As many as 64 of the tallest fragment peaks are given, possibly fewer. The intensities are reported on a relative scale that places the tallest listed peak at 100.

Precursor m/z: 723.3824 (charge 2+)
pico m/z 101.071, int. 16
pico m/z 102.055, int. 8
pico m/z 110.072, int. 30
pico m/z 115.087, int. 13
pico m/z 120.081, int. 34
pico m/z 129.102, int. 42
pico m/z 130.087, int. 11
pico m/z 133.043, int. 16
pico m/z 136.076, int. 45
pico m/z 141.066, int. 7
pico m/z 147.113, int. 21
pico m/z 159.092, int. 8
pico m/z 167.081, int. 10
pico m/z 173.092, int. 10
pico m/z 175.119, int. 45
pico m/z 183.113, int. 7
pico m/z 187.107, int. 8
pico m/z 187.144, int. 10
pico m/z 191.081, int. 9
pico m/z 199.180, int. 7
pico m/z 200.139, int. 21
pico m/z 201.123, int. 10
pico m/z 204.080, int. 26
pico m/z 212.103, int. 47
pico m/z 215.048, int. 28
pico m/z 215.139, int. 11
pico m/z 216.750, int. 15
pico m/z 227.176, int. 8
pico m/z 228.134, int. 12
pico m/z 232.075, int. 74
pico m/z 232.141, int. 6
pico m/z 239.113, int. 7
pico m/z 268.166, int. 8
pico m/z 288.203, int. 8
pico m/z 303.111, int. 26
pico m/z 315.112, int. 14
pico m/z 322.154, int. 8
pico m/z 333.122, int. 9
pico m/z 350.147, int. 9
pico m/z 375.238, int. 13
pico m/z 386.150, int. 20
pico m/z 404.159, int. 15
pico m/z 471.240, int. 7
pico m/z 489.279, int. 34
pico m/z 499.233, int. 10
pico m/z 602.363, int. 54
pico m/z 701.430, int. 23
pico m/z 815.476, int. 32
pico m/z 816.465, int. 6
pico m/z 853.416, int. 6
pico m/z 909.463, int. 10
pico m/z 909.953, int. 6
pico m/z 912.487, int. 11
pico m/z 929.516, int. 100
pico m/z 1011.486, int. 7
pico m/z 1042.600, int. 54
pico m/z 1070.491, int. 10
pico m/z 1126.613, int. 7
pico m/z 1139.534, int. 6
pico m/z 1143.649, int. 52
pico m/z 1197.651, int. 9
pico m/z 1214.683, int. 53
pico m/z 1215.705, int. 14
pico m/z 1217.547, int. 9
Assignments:
y1: 175.119
y2: 288.203
y3: 375.238
y4: 489.279
y5: 602.363
y6: 701.430
y7: 815.476
y8: 929.516
y9: 1042.600
y10: 1143.649
y11: 1214.683
b2: 232.075
b3: 303.111
b4: 404.159
y8-NH3: 912.487
y10-NH3: 1126.613
y11-NH3: 1197.651
b4-H2O: 386.150
b5-H2O: 499.233
a2: 204.080
internal-AT: 173.092
internal-SI-H2O: 183.113
internal-TL-CO: 187.144
internal-LN-CO: 200.139
internal-SI: 201.123
internal-TL: 215.139
internal-LN: 228.134
internal-C(+57.02)AT-H2O: 315.112
internal-C(+57.02)AT: 333.122
Imm-C(cam): 133.043
Candidates, best first:
  AC(+57.02)ATLNNVINSIR - 99%
PTMs: carbamidomethylation on C2
Chemical formula: C59H104N20O20S
Calculated monoisotopic mass: 1444.7456 Da
Observed mass: 1444.750 Da
Order not shown by the fragments: A1-C2

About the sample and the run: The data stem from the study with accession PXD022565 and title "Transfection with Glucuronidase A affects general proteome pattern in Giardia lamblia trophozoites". The sample was obtained from Giardia duodenalis assemblage B. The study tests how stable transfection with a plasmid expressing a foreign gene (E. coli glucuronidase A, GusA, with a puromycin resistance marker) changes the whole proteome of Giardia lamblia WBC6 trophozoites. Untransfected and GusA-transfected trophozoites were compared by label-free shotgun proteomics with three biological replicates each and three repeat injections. The sample: strain: WBC6; material: trophozoites; genotype: wild type (untransfected); medium: modified TYI-S-33. The proteins had been digested by trypsin. Instrument: Q Exactive HF, HCD.